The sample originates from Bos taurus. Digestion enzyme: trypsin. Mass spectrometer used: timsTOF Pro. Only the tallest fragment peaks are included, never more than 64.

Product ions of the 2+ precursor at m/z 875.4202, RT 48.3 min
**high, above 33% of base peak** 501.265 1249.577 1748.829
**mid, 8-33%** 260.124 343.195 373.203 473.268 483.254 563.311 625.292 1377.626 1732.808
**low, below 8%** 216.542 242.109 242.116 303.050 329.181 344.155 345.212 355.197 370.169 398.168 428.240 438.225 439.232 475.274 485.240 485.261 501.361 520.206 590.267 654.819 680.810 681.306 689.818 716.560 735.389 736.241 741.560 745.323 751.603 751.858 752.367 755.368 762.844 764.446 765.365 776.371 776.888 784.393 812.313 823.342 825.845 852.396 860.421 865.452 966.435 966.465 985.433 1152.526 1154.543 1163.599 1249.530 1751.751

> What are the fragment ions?
- 563.31: y5+
- 765.37: y7+ +DS
- 852.40: y8+ +S
- 966.44: y9+ +N
- 1152.53: y10+ +W
- 1249.58: y11+ +P
- 625.29: y11++
- 1377.63: y12+ +Q
- 260.12: b3+ +TGT
- 373.20: b4+ +L
- 501.27: b5+ +Q
- 784.39: b7+ +PW
- 680.81: y12-NH3++
- 242.12: b3-H2O+
- 355.20: b4-H2O+
- 483.25: b5-H2O+
- 345.21: a4+
- 473.27: a5+
- 343.20: int. TLQ
- 681.31: y12-NH3++ isotope

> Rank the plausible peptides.
TGTLQPWNSDSTLSSR (confidence 99%)

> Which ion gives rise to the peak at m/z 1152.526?
m/z 1152.526 = y10+; the last 10 residues (WNSDSTLSSR), charge 1+.

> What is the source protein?
Rac GTPase-activating protein 1 (RACGAP1, E1BJP2), residues 274 to 289.

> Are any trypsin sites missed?
Count: 0.